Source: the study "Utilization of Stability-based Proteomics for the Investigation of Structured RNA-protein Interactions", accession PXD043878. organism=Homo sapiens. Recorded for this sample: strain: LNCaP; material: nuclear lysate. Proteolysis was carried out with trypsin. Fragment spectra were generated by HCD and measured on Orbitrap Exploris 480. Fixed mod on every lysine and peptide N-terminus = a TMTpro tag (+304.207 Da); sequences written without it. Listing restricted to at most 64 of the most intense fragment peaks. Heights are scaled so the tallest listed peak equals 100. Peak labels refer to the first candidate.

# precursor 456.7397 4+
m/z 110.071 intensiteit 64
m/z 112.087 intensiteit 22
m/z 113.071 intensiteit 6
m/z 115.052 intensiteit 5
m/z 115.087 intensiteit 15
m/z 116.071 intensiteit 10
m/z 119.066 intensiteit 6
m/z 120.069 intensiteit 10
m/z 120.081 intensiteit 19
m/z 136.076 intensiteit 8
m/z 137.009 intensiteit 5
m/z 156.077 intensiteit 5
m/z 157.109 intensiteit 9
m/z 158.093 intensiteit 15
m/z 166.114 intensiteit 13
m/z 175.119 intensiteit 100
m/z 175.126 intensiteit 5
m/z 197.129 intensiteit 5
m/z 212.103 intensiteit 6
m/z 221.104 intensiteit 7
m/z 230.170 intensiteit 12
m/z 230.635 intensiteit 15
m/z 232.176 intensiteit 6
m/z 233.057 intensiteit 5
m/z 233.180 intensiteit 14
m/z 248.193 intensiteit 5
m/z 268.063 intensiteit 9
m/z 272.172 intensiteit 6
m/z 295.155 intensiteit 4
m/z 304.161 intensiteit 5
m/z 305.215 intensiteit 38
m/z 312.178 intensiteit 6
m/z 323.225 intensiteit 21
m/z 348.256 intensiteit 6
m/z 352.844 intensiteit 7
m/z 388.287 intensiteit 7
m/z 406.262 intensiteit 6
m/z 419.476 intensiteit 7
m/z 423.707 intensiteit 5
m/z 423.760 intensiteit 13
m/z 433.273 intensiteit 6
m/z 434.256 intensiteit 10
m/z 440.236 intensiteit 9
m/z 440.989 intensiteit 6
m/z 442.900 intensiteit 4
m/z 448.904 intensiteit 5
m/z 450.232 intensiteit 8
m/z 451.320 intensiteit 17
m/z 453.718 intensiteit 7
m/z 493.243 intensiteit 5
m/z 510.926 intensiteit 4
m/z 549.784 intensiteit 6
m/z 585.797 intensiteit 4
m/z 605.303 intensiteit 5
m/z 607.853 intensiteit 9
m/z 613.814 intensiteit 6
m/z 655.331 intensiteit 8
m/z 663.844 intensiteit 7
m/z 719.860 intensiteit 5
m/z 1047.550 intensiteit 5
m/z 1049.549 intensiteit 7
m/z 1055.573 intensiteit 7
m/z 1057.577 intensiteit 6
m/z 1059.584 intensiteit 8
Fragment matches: 112.087 is R-17 immonium; 157.109 is y1-18; 158.093 is y1-17; 166.114 is y2^2; 175.119 is y1; 230.635 is y3^2; 295.155 is y4^2; 305.215 is tag ion; 406.262 is a1; 423.707 is y6^2; 434.256 is b1; 493.243 is y7-17^2; 549.784 is y8-17^2; 613.814 is y9-17^2
Ranked matches: {"EM[Oxidation]QLRQEEERR": "99%"}
Mods: oxidation on M2; Mass error: +0.9 ppm; Matched intensity: 36%; Protein: Splicing factor, proline- and glutamine-rich (SFPQ, P23246); Residues: 562-572; Species: Homo sapiens; Observed mass: 1822.930 Da; Order not shown by the fragments: M2-R5, Q6-E7